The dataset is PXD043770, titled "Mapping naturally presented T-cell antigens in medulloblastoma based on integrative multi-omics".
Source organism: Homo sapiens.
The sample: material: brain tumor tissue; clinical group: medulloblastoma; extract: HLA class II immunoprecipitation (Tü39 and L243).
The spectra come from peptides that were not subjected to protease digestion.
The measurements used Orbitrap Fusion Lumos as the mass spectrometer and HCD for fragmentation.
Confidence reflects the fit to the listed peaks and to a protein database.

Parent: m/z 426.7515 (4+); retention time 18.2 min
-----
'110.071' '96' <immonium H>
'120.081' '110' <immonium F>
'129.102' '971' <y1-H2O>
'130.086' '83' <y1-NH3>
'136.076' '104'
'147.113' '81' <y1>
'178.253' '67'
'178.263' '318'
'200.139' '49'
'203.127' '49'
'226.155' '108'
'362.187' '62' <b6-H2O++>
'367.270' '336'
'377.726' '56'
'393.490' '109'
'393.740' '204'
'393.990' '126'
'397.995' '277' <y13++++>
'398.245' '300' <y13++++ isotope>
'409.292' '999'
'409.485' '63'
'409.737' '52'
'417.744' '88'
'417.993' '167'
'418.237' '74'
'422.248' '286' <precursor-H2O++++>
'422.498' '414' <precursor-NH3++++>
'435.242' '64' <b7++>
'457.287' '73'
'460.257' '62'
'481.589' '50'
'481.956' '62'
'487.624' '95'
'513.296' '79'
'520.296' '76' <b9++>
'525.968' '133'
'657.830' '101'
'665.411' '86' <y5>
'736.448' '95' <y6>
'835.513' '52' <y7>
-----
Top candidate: DHRGKFKVASFRKK (confidence 90%)
Molecular formula: C77H126N26O18; Monoisotopic mass: 1702.9743 Da; Precursor mass error: +1.5 ppm; Source protein: Phosphatidylethanolamine-binding protein 1 (PEBP1, P30086); Protein positions: 144-157; Neutral mass: 1702.977 Da; Order taken from the database: H2-K7, S10-K13